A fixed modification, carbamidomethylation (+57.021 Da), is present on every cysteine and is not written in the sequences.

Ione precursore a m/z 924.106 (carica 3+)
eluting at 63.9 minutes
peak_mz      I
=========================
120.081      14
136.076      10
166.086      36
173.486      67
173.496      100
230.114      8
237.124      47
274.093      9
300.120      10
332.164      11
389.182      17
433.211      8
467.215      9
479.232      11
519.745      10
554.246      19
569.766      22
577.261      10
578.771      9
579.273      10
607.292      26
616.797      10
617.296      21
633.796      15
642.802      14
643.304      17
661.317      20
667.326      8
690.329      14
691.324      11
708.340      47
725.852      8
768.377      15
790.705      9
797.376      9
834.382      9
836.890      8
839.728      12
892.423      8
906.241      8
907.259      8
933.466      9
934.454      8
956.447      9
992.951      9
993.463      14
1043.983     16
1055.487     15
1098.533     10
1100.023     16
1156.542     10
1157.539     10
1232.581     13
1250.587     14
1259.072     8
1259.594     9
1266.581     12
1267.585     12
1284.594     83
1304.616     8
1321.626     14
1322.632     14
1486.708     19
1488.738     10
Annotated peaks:
y1 166.086
y2 237.124
y4 467.215
y5 554.246
y6 667.326
y7 768.377
y11 1098.533
y14 1486.708
b3 332.164
b4 479.232
b5 607.292
b6 708.340
b8 892.423
b9 1055.487
b10 1156.542
b11 1284.594
b6-H2O 690.329
b11-H2O 1266.581
internal QT 230.114
internal QPY 389.182
internal PSYTQ 577.261
imm. F 120.081
imm. Y 136.076
b10 isotope 1157.539
b11-H2O isotope 1267.585
Assignment: M(+15.99)ALFQTPSYTQPYQGSSVTLSTEAF
Match probability: 0.99
Chemical formula: C124H184N28O42S
Monoisotopic mass: 2769.2844 Da
Intensity explained: 45%
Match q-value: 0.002
Species: Homo sapiens
Cleavage: one end was not made by the enzyme
Order not shown by the fragments: M1-L3, P7-S8, P12-Q14, G15-V18, T22-E23

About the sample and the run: The peptides result from digestion with trypsin. Fragmentation: HCD; instrument: Orbitrap Fusion.